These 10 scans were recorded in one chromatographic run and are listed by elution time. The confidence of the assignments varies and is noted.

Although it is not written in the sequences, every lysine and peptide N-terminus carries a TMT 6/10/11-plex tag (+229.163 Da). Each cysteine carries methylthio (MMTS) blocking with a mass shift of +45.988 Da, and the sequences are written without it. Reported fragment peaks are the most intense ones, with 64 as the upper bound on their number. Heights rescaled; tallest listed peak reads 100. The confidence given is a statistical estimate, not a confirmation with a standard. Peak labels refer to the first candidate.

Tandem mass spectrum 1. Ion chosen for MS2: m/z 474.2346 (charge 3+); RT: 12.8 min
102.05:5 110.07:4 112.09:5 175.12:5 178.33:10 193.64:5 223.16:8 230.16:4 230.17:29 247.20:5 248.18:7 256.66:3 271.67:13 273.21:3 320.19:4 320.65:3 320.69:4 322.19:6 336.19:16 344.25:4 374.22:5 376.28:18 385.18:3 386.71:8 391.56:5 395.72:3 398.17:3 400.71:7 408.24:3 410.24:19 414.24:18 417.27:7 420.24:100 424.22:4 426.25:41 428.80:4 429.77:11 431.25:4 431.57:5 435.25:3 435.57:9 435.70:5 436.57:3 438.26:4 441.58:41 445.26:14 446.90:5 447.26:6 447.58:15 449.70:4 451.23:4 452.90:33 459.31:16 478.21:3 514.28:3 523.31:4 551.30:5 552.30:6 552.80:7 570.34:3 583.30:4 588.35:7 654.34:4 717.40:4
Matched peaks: [(376.28, "y(1) +K"), (523.31, "y(2) +M(+15.99)"), (193.64, "b(1)++ +R"), (320.65, "b(3)++ +SS(+79.97)"), (385.18, "b(4)++ +E"), (449.70, "b(5)++ +E"), (459.31, "y(2)-CH4SO"), (588.35, "y(3)-CH4SO"), (717.40, "y(4)-CH4SO"), (271.67, "b(3)-H3PO4++"), (336.19, "b(4)-H3PO4++"), (400.71, "b(5)-H3PO4++"), (441.58, "precursor-H3PO4+++"), (452.90, "precursor-CH4SO+++"), (102.05, "E immonium"), (112.09, "R-NH3 immonium"), (230.17, "cleaved tag")]
Proposed peptide: RSS(+79.97)EEM(+15.99)K [0.65]; else RS(+79.97)SEEM(+15.99)K [0.30]

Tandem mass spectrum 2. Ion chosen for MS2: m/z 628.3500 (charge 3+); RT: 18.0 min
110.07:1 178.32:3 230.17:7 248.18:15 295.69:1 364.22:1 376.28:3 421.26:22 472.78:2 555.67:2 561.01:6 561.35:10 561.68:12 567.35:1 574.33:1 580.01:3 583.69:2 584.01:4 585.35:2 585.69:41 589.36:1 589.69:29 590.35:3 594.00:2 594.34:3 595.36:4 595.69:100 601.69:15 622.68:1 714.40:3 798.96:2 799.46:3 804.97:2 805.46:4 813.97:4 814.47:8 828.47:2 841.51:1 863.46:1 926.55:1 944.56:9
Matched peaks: [(376.28, "y(1) +K"), (841.51, "y(5)"), (421.26, "y(5)++"), (364.22, "y(4)-NH3++"), (944.56, "b(5)-H3PO4"), (472.78, "b(5)-H3PO4++"), (595.69, "precursor-H3PO4+++"), (622.68, "precursor-NH3+++"), (230.17, "cleaved tag")]
Proposed peptide: KSNSS(+79.97)PPRDK [0.45]; else KSNS(+79.97)SPPRDK [0.05]; else KS(+79.97)NSSPPRDK [0.05]; else something unlisted [0.45]

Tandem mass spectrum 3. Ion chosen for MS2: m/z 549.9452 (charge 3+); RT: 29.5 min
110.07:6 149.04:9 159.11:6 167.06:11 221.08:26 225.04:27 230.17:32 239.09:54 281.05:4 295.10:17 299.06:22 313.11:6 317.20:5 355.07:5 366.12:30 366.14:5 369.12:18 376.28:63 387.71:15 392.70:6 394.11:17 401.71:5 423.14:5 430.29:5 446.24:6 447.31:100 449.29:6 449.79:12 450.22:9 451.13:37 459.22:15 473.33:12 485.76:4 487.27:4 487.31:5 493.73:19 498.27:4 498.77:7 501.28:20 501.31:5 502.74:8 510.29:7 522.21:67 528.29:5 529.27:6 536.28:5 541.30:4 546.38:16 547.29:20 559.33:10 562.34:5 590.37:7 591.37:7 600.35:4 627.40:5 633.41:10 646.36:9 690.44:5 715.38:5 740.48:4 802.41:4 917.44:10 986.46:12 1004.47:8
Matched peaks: [(376.28, "y(1) +K"), (447.31, "y(2) +A"), (546.38, "y(3) +V"), (633.41, "y(4) +S"), (446.24, "b(2) +DT"), (547.29, "b(3) +T"), (646.36, "b(4) +V"), (430.29, "y(2)-NH3"), (715.38, "b(5)-H3PO4"), (802.41, "b(6)-H3PO4"), (917.44, "b(7)-H3PO4"), (1004.47, "b(8)-H3PO4"), (317.20, "a(1)"), (230.17, "cleaved tag")]
Proposed peptide: DTTVS(+79.97)SDSVAK [0.75]; else DTTVSS(+79.97)DSVAK [0.25]
Protein match: Titin (Ttn, A2ASS6) | Protein's organism: Mus musculus

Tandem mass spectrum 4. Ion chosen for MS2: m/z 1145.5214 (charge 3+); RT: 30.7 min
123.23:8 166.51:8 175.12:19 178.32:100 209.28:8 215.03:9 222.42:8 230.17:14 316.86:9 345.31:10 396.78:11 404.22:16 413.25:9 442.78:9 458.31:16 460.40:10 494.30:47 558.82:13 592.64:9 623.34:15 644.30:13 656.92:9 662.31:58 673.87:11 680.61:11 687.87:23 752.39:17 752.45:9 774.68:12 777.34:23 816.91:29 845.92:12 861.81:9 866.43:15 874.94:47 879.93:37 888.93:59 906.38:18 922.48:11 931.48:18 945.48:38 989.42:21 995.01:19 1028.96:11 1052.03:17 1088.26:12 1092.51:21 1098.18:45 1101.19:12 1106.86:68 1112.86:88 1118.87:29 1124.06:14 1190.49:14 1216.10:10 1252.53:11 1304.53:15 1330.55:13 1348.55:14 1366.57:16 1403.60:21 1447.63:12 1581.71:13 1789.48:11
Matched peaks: [(175.12, "y(1) +R"), (404.22, "y(3) +QT"), (662.31, "y(5) +EE"), (777.34, "y(6) +D"), (906.38, "y(7) +E"), (494.30, "b(4)++"), (558.82, "b(5)++ +E"), (623.34, "b(6)++ +E"), (687.87, "b(7)++ +E"), (752.39, "b(8)++ +E"), (816.91, "b(9)++ +E"), (888.93, "b(11)++ +GS"), (945.48, "b(12)++ +I"), (995.01, "b(13)++ +V"), (1052.03, "b(14)++ +N"), (1124.06, "b(16)++ +GS"), (644.30, "y(5)-H2O"), (989.42, "y(8)-H3PO4"), (1348.55, "y(12)-H3PO4"), (1447.63, "y(13)-H3PO4"), (879.93, "b(11)-H2O++"), (1216.10, "b(18)-H3PO4++"), (1112.86, "precursor-H3PO4+++"), (230.17, "cleaved tag")]
Proposed peptide: KREDEEEEEGSIVNGSTT(+79.97)EDEEQTR [0.95]
Backbone bonds with an ion: 16 of 24 | Protein match: Nexilin (Nexn, Q7TPW1) | Protein's organism: Mus musculus

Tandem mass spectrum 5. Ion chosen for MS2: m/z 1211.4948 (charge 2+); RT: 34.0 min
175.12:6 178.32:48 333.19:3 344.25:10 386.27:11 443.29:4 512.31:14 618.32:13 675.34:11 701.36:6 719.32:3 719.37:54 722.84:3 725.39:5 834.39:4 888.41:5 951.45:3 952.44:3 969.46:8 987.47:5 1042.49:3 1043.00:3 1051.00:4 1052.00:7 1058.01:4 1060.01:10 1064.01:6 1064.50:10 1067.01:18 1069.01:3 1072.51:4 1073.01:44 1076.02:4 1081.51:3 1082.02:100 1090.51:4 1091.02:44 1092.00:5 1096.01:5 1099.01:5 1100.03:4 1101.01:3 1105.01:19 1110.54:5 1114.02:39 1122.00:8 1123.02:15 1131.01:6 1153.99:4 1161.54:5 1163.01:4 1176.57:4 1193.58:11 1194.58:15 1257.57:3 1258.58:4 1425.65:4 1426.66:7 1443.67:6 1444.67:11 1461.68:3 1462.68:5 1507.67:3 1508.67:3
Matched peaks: [(175.12, "y(1) +R"), (333.19, "y(3) +AS"), (618.32, "y(6) +PTS"), (719.37, "y(7) +T"), (834.39, "y(8) +D"), (1110.54, "y(10) +YL"), (1257.57, "y(11) +M(+15.99)"), (386.27, "b(1) +R"), (443.29, "b(2) +G"), (701.36, "y(7)-H2O"), (1193.58, "y(11)-CH4SO"), (512.31, "b(3)-H3PO4"), (1194.58, "y(11)-CH4SO isotope"), (1258.58, "y(11) isotope")]
Proposed peptide: RGS(+79.97)GSS(+79.97)EDM(+15.99)YLDTPTSASR [0.35]; else RGS(+79.97)GS(+79.97)SEDM(+15.99)YLDTPTSASR [0.30]; else RGS(+79.97)GSSEDM(+15.99)Y(+79.97)LDTPTSASR [0.15]; else RGSGS(+79.97)S(+79.97)EDM(+15.99)YLDTPTSASR [0.10]
Protein match: Protein phosphatase 1 regulatory subunit 3A (Ppp1r3a, Q99MR9) | Protein's organism: Mus musculus

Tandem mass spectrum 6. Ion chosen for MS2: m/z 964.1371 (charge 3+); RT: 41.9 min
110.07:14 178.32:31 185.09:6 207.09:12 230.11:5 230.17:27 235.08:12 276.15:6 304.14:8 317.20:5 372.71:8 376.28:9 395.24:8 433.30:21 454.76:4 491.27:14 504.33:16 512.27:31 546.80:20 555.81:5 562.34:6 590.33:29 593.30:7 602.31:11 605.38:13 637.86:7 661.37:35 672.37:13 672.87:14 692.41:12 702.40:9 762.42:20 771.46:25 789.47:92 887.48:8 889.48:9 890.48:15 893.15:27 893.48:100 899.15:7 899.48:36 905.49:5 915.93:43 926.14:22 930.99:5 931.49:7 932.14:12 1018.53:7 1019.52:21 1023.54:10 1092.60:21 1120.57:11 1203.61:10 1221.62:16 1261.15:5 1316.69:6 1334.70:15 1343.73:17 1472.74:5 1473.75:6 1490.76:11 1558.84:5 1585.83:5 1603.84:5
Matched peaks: [(376.28, "y(1) +K"), (433.30, "y(2) +G"), (504.33, "y(3) +A"), (605.38, "y(4) +T"), (692.41, "y(5) +S"), (789.47, "y(6) +P"), (395.24, "y(6)++"), (317.20, "b(1) +S"), (491.27, "b(3) +SS"), (590.33, "b(4) +V"), (661.37, "b(5) +A"), (762.42, "b(6) +T"), (890.48, "b(7) +Q"), (1018.53, "b(8) +Q"), (771.46, "y(6)-H2O"), (454.76, "y(7)-H2O++"), (1092.60, "y(9)-H3PO4"), (546.80, "y(9)-H3PO4++"), (1203.61, "b(10)-NH3"), (1316.69, "b(11)-NH3"), (562.34, "a(4)"), (230.11, "int. TAG"), (110.07, "H immonium"), (230.17, "cleaved tag")]
Proposed peptide: SSSVATQQTTLSS(+79.97)IPS(+79.97)HPSTAGK [0.40]; else SSSVATQQTTLS(+79.97)SIPS(+79.97)HPSTAGK [0.40]; else SSSVATQQTT(+79.97)LSSIPS(+79.97)HPSTAGK [0.10]; else SSSVATQQT(+79.97)TLSSIPS(+79.97)HPSTAGK [0.05]

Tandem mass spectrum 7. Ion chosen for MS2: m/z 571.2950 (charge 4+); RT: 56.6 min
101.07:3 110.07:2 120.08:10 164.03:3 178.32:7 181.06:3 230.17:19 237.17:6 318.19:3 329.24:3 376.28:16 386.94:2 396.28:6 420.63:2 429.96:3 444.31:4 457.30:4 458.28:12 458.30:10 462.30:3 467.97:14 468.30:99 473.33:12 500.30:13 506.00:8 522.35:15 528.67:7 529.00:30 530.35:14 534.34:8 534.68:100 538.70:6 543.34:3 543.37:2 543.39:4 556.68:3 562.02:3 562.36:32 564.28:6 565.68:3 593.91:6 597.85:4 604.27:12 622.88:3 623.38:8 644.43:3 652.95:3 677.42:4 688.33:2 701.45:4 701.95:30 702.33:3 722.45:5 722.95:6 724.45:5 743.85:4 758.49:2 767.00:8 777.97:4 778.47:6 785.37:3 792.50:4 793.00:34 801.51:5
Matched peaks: [(376.28, "y(1) +K"), (473.33, "y(2) +P"), (237.17, "y(2)++"), (530.35, "y(3) +G"), (677.42, "y(4) +F"), (778.47, "y(5) +T"), (604.27, "b(8)++"), (702.33, "b(10)++ +PV"), (743.85, "b(11)-H2O++"), (110.07, "H immonium"), (120.08, "F immonium"), (230.17, "cleaved tag")]
Proposed peptide: TRS(+79.97)LHGPCPVTTFGPK [0.45]; else T(+79.97)RSLHGPCPVTTFGPK [0.25]; else TRSLHGPCPVT(+79.97)TFGPK [0.20]
Protein match: NAD kinase (Nadk, P58058) | Protein's organism: Mus musculus

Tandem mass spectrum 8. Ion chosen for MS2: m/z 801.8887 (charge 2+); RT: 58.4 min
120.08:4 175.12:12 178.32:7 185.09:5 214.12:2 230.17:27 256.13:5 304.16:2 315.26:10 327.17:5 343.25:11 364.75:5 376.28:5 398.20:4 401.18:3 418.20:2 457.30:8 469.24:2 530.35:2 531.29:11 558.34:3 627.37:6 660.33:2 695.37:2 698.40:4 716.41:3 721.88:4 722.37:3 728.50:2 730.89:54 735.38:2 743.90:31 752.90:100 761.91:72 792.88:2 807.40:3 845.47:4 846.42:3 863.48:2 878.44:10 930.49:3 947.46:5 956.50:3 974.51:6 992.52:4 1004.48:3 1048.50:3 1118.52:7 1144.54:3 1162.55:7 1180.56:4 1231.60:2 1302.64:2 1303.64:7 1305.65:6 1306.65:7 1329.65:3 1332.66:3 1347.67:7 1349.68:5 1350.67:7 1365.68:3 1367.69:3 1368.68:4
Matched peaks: [(175.12, "y(1) +R"), (304.16, "y(2) +E"), (418.20, "y(3) +N"), (531.29, "y(4) +L"), (660.33, "y(5) +E"), (807.40, "y(6) +F"), (878.44, "y(7) +A"), (343.25, "b(1) +I"), (457.30, "b(2) +N"), (558.34, "b(3) +T"), (401.18, "y(3)-NH3"), (947.46, "y(8)-H3PO4"), (1048.50, "y(9)-H3PO4"), (1162.55, "y(10)-H3PO4"), (627.37, "b(4)-H3PO4"), (698.40, "b(5)-H3PO4"), (845.47, "b(6)-H3PO4"), (974.51, "b(7)-H3PO4"), (315.26, "a(1)"), (530.35, "a(3)"), (752.90, "precursor-H3PO4++"), (792.88, "precursor-H2O++"), (120.08, "F immonium"), (230.17, "cleaved tag")]
Proposed peptide: INTS(+79.97)AFELNER [0.99]
Backbone bonds with an ion: 10 of 10 | Protein match: Titin (Ttn, A2ASS6) | Protein's organism: Mus musculus

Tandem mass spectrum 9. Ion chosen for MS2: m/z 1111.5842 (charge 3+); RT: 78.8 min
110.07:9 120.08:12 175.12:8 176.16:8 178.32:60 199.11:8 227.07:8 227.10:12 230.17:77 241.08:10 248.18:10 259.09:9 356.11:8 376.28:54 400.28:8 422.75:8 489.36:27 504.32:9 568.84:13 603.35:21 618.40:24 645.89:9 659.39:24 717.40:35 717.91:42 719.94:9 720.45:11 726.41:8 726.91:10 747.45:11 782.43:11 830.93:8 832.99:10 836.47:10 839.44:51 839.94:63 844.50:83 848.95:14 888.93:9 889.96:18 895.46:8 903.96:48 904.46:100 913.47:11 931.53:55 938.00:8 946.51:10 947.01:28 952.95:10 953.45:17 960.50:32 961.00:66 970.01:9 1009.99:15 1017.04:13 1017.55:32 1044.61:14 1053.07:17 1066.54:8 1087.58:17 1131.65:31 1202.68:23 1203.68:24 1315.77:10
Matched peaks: [(376.28, "y(1) +K"), (489.36, "y(2) +L"), (618.40, "y(3) +E"), (747.45, "y(4) +E"), (844.50, "y(5) +P"), (422.75, "y(5)++"), (931.53, "y(6) +S"), (1044.61, "y(7) +L"), (1131.65, "y(8) +S"), (1202.68, "y(9) +A"), (1315.77, "y(10) +L"), (400.28, "b(2) +GL"), (504.32, "b(5)++ +SKY"), (568.84, "b(6)++ +E"), (952.95, "b(12)++"), (603.35, "b(7)-H3PO4++"), (717.40, "b(9)-H3PO4++"), (839.44, "b(11)-H3PO4++"), (903.96, "b(12)-H3PO4++"), (960.50, "b(13)-H3PO4++"), (1017.04, "b(14)-H3PO4++"), (199.11, "int. PE-CO"), (227.10, "int. PE"), (241.08, "int. EE-H2O"), (259.09, "int. EE"), (230.17, "cleaved tag"), (717.91, "b(9)-H3PO4++ isotope"), (839.94, "b(11)-H3PO4++ isotope"), (904.46, "b(12)-H3PO4++ isotope"), (953.45, "b(12)++ isotope"), (961.00, "b(13)-H3PO4++ isotope"), (1203.68, "y(9) isotope")]
Proposed peptide: GLSKYES(+79.97)IDEDELLASLSPEELK [0.98]
Backbone bonds with an ion: 14 of 22 | Protein match: Leiomodin-2 (Lmod2, Q3UHZ5) | Protein's organism: Mus musculus

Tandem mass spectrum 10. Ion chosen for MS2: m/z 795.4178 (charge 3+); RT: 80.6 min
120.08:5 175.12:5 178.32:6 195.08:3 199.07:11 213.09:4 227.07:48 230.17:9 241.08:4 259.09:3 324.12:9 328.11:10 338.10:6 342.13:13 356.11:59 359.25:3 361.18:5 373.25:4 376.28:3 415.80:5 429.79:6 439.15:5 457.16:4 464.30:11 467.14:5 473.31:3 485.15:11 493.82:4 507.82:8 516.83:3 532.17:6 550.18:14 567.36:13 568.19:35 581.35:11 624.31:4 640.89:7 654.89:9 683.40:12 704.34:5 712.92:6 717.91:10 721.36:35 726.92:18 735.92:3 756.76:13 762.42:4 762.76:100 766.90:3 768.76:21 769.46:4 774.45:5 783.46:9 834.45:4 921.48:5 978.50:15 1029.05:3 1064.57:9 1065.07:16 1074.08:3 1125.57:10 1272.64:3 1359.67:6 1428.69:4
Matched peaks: [(175.12, "y(1) +R"), (624.31, "y(6)"), (721.36, "y(7) +P"), (361.18, "y(7)++"), (834.45, "y(8) +L"), (921.48, "y(9) +S"), (978.50, "y(10) +G"), (1125.57, "y(11) +F"), (1272.64, "y(12) +F"), (1359.67, "y(13) +S"), (373.25, "b(3)++ +GKT"), (429.79, "b(4)++ +L"), (704.34, "y(7)-NH3"), (1428.69, "y(14)-H3PO4"), (464.30, "b(5)-H3PO4++"), (507.82, "b(6)-H3PO4++"), (581.35, "b(7)-H3PO4++"), (654.89, "b(8)-H3PO4++"), (683.40, "b(9)-H3PO4++"), (726.92, "b(10)-H3PO4++"), (766.90, "b(10)-H2O++"), (783.46, "b(11)-H3PO4++"), (762.76, "precursor-H3PO4+++"), (120.08, "F immonium"), (230.17, "cleaved tag")]
Proposed peptide: GKTLS(+79.97)SFFGSLPGFSSAR [0.90]; else GKTLSS(+79.97)FFGSLPGFSSAR [0.05]
Backbone bonds with an ion: 11 of 17 | Protein match: Perilipin-4 (Plin4, O88492) | Protein's organism: Mus musculus

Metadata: The biological source of the sample is Mus musculus. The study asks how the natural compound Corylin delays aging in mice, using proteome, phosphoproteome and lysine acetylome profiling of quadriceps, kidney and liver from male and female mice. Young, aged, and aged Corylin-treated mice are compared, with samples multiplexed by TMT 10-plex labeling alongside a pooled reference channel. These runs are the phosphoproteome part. Conditions of this sample: strain: C57BL/6J; material: quadriceps muscle; extract: TiO2 phosphopeptide enrichment (acetyl-lysine flow-through); sex: female; mixed groups: young, aged, aged + Corylin, pooled reference. Proteins were digested with trypsin. MS used: Orbitrap Fusion Lumos.